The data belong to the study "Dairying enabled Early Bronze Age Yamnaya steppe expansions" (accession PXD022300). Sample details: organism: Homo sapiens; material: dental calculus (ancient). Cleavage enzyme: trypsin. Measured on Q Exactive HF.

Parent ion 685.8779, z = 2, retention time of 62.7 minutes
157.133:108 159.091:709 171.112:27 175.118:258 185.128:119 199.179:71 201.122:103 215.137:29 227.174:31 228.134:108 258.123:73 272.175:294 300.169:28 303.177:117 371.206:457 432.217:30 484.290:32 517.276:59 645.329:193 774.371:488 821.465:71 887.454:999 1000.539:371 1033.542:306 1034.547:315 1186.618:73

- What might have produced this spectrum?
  {"IAWILENVEGAR": 0.99}

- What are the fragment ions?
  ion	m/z
y8	887.454
W immonium	159.091
y7	774.371
b3	371.206
y9	1000.539
int(WI-CO)	272.175
y1	175.118
y6	645.329
b2	185.128
y3	303.177
a2	157.133
y10	1186.618
int(AW)	258.123
int(IL-CO)	199.179
b4	484.290
int(IL)	227.174
y4	432.217
int(WI)	300.169

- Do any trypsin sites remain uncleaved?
  Zero.

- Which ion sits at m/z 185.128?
  mz=185.128; ion=b2; description=the first 2 residues (IA), charge 1+

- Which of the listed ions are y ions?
  y1, y3, y4, y6, y7, y8, y9 and y10.